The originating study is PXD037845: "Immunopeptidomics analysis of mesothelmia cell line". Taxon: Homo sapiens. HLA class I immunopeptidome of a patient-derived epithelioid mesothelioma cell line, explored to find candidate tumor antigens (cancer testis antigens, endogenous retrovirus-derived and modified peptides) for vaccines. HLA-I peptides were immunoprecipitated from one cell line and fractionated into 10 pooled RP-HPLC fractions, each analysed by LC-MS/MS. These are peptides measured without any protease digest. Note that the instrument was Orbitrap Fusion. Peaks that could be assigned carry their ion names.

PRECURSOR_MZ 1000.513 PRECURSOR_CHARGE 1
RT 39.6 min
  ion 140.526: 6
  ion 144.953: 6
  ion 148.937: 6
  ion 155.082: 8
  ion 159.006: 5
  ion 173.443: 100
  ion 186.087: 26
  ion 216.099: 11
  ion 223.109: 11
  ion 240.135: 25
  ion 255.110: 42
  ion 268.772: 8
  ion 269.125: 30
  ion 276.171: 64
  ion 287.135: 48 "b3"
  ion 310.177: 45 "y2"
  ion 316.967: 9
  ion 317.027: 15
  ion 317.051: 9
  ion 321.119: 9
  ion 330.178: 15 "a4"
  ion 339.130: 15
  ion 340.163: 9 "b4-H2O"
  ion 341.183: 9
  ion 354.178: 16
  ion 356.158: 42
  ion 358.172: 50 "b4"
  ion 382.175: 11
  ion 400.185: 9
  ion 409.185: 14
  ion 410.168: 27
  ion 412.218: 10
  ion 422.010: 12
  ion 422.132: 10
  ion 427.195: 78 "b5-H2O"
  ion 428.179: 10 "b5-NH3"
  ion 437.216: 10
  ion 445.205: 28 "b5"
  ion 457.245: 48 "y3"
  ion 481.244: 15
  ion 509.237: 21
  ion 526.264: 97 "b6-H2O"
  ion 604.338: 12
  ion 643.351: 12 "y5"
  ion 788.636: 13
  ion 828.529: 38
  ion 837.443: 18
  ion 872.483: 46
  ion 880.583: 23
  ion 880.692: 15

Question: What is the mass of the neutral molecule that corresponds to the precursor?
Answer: 999.506 Da, i.e. (m/z − 1.00728) × 1.

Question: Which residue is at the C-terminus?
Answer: Tyrosine (Y)

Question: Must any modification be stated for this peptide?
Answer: No.

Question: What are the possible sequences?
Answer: ATNASVFKY
ID confidence: almost certain

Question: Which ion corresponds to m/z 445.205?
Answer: The peak at m/z 445.205 comes from b5, that is, the first 5 residues (ATNAS), charge 1+.